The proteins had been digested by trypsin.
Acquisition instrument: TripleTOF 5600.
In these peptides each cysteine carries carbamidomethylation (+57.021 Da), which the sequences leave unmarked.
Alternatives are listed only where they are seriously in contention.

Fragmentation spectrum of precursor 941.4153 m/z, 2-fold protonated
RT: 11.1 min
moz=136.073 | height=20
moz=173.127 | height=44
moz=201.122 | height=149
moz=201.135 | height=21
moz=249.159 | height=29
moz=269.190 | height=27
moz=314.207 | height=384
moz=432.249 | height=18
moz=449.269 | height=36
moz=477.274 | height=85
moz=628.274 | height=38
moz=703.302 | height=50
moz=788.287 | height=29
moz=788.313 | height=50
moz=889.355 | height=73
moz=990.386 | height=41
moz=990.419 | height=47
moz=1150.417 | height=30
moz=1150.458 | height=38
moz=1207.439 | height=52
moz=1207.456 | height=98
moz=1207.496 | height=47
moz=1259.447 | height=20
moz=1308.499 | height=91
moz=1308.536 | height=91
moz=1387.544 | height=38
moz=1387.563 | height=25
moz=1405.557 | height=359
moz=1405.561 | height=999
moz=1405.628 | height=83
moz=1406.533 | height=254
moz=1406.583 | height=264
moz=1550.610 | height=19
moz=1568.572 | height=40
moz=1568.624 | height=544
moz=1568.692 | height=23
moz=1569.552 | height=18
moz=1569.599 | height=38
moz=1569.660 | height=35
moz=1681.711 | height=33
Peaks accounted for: {"628.274": "y5", "788.313": "y6 +C", "889.355": "y7 +T", "990.386": "y8 +T", "1150.417": "y9 +C", "1207.456": "y10 +G", "1308.499": "y11 +T", "1405.557": "y12 +P", "1568.624": "y13 +Y", "1681.711": "y14 +I", "201.122": "b2 +SL", "314.207": "b3 +I", "477.274": "b4 +Y", "1387.544": "y12-H2O", "1550.610": "y13-H2O", "173.127": "a2", "136.073": "Y immonium"}
ID: SLIYPTGCTTCCTGYK (99%)
Modifications: only the fixed ones | Chemical formula: C79H124N20O27S3 | Mass error: +2.8 ppm | Intensity explained: 48% | Bond coverage: 10 of 15 | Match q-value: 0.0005